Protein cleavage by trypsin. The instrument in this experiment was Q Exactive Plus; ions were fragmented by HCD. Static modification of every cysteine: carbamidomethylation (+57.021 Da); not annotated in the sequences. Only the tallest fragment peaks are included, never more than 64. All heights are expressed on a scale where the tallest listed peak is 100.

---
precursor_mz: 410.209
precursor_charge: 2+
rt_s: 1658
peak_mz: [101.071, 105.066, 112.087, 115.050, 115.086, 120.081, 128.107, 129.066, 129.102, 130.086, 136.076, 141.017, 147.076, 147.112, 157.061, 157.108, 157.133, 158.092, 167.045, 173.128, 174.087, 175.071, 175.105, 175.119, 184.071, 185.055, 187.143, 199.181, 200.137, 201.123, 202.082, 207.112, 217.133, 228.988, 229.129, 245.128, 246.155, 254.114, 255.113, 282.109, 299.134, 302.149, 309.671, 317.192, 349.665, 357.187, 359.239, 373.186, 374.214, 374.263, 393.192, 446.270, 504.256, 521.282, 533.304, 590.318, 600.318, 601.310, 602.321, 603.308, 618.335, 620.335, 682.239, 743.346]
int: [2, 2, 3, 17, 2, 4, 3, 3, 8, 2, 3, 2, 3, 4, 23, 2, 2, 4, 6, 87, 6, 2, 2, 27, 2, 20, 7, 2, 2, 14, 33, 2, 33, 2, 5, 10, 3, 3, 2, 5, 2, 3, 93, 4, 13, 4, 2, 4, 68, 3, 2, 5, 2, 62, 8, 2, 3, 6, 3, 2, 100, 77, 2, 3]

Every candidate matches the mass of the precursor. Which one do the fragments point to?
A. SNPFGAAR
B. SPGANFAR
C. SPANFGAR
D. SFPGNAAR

Final answer: A, SNPFGAAR. Counting the matched b and y ions gives 9 for A, 2 for B, 2 for C and 3 for D.

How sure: near certain, 99%
Ion assignments: 175.119 = y1+; 246.155 = y2+; 317.192 = y3+; 374.214 = y4+; 521.282 = y5+; 618.335 = y6+; 309.671 = y6++; 202.082 = b2+; 299.134 = b3+; 157.108 = y1-H2O+; 158.092 = y1-NH3+; 229.129 = y2-NH3+; 357.187 = y4-NH3+; 504.256 = y5-NH3+; 601.310 = y6-NH3+; 184.071 = b2-H2O+; 185.055 = b2-NH3+; 282.109 = b3-NH3+; 174.087 = a2+; 101.071 = int. GA-CO; 129.066 = int. GA; 217.133 = int. PF-CO; 245.128 = int. PF; 302.149 = int. PFG; 373.186 = int. PFGA; 112.087 = immonium R-NH3; 120.081 = immonium F